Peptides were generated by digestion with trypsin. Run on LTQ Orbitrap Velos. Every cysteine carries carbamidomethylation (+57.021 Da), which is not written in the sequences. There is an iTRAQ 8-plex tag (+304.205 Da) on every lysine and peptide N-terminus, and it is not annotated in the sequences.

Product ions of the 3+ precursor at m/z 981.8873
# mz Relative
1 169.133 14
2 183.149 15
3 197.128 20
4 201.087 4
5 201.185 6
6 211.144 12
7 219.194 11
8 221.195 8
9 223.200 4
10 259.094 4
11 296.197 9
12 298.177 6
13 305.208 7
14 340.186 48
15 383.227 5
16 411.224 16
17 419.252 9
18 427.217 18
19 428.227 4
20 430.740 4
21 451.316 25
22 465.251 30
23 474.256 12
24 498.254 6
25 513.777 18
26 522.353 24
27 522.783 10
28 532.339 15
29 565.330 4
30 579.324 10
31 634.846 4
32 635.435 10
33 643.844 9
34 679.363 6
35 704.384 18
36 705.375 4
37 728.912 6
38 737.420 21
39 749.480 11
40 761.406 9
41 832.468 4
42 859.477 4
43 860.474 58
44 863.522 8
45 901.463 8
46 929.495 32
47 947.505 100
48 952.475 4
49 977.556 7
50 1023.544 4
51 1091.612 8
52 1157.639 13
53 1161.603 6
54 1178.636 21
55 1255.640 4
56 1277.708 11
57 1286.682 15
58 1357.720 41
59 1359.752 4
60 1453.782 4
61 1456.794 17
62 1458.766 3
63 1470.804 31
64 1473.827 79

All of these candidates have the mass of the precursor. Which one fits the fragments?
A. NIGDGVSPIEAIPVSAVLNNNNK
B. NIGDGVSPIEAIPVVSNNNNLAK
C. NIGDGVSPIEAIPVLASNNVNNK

NIGDGVSPIEAIPVVSNNNNLAK, labeled B.

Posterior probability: 0.99
Annotation: int(PV-CO) (169.133), int(PI-CO) (183.149), int(PV) (197.128), int(EA) (201.087), int(PI) (211.144), int(PVV) (296.197), int(SPI) (298.177), int(PIE) (340.186), int(PVVS) (383.227), int(PIEA) (411.224), b_1 (419.252), int(SPIE) (427.217), y_1 (451.316), y_2 (522.353), b_2 (532.339), y_3 (635.435), b_4 (704.384), y_11^2 (737.420), y_4 (749.480), b_5 (761.406), b_6 (860.474), y_5 (863.522), b_7-H2O (929.495), b_7 (947.505), y_6 (977.556), y_7 (1091.612), b_9 (1157.639), y_8-NH3 (1161.603), y_8 (1178.636), y_9 (1277.708), b_10 (1286.682), b_11 (1357.720), y_10-NH3 (1359.752), b_12-NH3 (1453.782), y_11-NH3 (1456.794), b_12 (1470.804), y_11 (1473.827)